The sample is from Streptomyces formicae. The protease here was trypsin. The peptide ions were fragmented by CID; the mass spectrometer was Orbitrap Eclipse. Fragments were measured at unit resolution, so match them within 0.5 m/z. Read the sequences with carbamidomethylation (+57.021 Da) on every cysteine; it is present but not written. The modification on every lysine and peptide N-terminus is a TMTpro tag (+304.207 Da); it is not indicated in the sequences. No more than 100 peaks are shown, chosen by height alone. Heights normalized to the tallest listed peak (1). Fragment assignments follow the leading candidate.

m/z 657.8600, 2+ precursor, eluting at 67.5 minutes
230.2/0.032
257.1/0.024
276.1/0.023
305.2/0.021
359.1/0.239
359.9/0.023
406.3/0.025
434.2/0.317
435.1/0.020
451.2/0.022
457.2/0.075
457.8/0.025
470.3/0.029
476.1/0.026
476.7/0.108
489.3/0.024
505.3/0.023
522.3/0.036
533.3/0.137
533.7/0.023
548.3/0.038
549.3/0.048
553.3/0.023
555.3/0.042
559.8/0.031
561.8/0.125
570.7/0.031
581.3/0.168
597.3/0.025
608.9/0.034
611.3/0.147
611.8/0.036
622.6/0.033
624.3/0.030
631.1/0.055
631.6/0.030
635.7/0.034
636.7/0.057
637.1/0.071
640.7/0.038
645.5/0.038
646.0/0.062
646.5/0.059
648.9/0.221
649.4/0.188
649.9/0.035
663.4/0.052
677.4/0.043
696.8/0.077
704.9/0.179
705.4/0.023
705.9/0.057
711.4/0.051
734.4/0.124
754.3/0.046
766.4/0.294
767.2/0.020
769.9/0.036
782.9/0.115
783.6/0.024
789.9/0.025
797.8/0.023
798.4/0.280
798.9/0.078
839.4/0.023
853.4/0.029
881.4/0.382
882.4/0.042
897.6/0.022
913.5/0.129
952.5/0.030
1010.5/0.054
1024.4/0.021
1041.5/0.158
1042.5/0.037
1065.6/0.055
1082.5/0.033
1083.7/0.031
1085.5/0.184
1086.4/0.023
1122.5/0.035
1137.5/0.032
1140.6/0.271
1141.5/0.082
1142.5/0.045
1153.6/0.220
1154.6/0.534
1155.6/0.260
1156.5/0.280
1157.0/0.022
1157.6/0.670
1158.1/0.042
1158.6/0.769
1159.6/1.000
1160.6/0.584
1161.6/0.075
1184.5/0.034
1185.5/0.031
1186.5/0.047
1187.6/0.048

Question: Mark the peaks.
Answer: 549.3 is y4, 663.4 is y5 +N, 734.4 is y6 +A, 881.4 is y7 +F, 434.2 is b1 +E, 581.3 is b2 +F, 766.4 is b4 +AN, 913.5 is b5 +F, 1041.5 is b6 +Q, 1140.6 is b7 +V, 1122.5 is b7-H2O, 406.3 is a1, 553.3 is a2, 624.3 is a3, 648.9 is p-H2O++, 435.1 is b1 isotope, 882.4 is y7 isotope, 1042.5 is b6 isotope, 1141.5 is b7 isotope

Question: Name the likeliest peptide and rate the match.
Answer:
  EFANFQVR: secure, 99%